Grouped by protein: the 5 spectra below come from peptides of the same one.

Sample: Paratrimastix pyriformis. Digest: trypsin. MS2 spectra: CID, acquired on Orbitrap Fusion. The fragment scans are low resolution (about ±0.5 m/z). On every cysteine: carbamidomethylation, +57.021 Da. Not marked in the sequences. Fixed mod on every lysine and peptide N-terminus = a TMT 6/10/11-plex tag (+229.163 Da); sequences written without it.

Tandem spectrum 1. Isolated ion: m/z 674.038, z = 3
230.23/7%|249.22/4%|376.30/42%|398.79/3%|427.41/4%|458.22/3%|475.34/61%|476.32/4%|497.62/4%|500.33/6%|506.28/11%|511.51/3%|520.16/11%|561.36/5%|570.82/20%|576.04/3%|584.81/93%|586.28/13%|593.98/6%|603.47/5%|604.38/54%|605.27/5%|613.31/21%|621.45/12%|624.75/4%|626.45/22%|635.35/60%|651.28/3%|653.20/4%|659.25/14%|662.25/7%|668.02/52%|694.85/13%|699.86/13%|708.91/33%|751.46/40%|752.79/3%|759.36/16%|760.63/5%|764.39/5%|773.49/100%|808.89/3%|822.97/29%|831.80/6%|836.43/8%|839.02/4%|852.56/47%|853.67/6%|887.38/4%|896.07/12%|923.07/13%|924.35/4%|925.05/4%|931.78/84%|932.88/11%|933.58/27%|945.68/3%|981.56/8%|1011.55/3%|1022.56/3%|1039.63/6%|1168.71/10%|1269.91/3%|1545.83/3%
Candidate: NRPAAGGWETFEVK
How sure: high, 99%
Not ruled out: nothing close
Peak identities: 376.30 y1, 398.79 b6 2+, 427.41 b7 2+, 458.22 y2-NH3, 475.34 y2, 476.32 y2 iso1, 500.33 b2, 520.16 b8 2+, 584.81 b9 2+ or y7 2+, 586.28 y3-H2O, 604.38 y3, 605.27 y3 iso1, 613.31 y8 2+, 626.45 b10-H2O 2+, 635.35 b10 2+, 651.28 b4-NH3, 699.86 b11-H2O 2+, 708.91 b11 2+, 751.46 y4, 764.39 b12-H2O 2+, 773.49 b12 2+, 822.97 b13 2+, 836.43 b7-NH3, 839.02 y13 2+, 852.56 y5, 853.67 y5 iso1, 981.56 y6, 1022.56 b8-NH3, 1039.63 b8, 1168.71 b9, 1545.83 b12

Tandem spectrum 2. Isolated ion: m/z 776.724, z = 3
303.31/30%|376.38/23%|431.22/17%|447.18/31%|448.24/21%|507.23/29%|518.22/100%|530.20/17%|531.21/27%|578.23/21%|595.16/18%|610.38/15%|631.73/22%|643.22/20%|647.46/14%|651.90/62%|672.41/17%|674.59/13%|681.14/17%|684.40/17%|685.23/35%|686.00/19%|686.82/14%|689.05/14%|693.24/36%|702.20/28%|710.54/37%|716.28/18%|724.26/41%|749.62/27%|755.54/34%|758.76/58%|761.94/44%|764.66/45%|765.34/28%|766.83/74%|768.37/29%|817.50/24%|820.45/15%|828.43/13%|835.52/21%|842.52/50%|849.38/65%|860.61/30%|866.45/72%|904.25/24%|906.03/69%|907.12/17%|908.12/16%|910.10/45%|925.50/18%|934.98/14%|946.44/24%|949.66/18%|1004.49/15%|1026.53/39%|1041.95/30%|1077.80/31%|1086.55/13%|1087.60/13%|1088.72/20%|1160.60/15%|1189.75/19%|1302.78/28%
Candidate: MGGQTLEDQLTM(ox)FLSQGAR
How sure: high, 99%
Not ruled out: nothing close
Peak identities: 303.31 y3, 431.22 y4, 447.18 a3, 518.22 y5, 651.90 b10 2+, 766.83 b12-H2O 2+, 817.50 b6, 849.38 b13 2+, 906.03 b14 2+, 925.50 y8, 946.44 b7, 949.66 b15 2+, 1004.49 b16-H2O 2+, 1026.53 y9, 1041.95 b17 2+, 1077.80 b18 2+, 1189.75 b9, 1302.78 b10

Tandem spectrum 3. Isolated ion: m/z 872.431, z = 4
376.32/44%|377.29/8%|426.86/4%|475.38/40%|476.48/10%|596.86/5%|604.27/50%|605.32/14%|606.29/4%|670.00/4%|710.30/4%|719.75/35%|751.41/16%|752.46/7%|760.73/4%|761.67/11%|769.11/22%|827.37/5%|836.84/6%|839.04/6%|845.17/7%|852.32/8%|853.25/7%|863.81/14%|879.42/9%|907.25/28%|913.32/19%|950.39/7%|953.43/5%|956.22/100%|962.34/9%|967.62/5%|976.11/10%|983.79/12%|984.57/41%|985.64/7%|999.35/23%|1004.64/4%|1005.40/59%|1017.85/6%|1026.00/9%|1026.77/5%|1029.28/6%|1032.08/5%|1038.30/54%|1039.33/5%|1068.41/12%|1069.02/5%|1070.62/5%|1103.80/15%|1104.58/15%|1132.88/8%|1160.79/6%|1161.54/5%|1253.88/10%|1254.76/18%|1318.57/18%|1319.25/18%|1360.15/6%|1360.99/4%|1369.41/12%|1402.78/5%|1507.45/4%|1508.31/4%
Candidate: YLCCEPTGQVVCNRPAAGGWETFEVK
How sure: high, 99%
Not ruled out: nothing close
Peak identities: 376.32 y1, 377.29 y1 iso1, 426.86 y5 2+, 475.38 y2, 476.48 y2 iso1, 604.27 y3, 605.32 y3 iso1, 751.41 y4, 752.46 y4 iso1, 769.11 b11 2+, 852.32 y5, 976.11 y15 2+, 983.79 b14 2+, 1026.00 y16 2+, 1068.41 b16 2+, 1103.80 b17 2+, 1160.79 b19 2+, 1253.88 b20 2+, 1318.57 b21 2+

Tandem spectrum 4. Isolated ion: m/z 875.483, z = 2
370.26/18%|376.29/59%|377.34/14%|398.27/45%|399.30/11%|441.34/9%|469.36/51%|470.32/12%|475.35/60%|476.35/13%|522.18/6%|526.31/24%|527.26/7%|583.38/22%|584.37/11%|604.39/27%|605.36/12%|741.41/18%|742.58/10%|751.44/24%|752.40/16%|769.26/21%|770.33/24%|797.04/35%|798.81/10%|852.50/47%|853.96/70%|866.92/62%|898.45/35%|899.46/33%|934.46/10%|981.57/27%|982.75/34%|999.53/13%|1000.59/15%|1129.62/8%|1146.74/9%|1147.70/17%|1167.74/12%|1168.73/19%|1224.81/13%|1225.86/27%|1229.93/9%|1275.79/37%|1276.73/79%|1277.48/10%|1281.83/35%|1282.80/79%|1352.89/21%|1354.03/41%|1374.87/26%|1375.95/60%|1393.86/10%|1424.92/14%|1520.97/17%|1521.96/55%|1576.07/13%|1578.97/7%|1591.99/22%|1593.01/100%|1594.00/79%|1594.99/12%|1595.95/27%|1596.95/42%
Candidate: PAAGGWETFEVK
How sure: high, 99%
Not ruled out: nothing close
Peak identities: 370.26 a2, 376.29 y1, 377.34 y1 iso1, 398.27 b2, 399.30 b2 iso1, 441.34 a3, 469.36 b3, 470.32 b3 iso1, 475.35 y2, 476.35 y2 iso1, 526.31 b4, 527.26 b4 iso1, 583.38 b5, 604.39 y3, 605.36 y3 iso1, 741.41 a6, 751.44 y4, 852.50 y5, 866.92 p-H2O 2+, 898.45 b7, 981.57 y6, 999.53 b8, 1129.62 b9-NH3, 1167.74 y7, 1281.83 y9

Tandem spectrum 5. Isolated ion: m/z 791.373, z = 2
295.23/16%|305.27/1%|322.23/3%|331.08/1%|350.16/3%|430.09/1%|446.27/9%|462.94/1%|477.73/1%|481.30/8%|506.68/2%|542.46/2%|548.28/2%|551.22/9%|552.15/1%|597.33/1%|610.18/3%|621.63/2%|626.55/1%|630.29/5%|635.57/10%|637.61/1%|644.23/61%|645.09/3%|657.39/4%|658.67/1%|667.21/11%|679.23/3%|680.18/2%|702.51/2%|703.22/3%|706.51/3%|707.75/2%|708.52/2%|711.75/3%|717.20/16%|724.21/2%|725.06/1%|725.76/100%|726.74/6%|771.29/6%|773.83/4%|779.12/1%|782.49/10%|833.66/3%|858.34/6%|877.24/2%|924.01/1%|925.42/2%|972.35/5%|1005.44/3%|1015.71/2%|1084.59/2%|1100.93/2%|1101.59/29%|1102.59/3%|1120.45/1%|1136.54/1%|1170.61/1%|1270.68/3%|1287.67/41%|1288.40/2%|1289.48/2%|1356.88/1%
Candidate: TDPNNSNEWYL
How sure: high, 99%
Not ruled out: nothing close
Peak identities: 295.23 y2, 446.27 b2, 481.30 y3, 610.18 y4, 657.39 b4, 706.51 y5-H2O, 724.21 y5, 725.06 y5 iso1, 771.29 b5, 782.49 p-H2O 2+, 858.34 b6, 972.35 b7, 1101.59 b8, 1102.59 b8 iso1, 1270.68 b9-NH3, 1287.67 b9

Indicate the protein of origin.
Fascin-like domain-containing protein (PAPYR_8497, A0ABQ8UF56).

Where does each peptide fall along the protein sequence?
MGGQTLEDQLTMFLSQGAR (7-25), TDPNNSNEWYL (408-418), YLCCEPTGQVVCNRPAAGGWETFEVK (467-492), NRPAAGGWETFEVK (479-492), PAAGGWETFEVK (481-492).

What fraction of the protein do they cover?
Covered: 56 of 493 residues = 11%.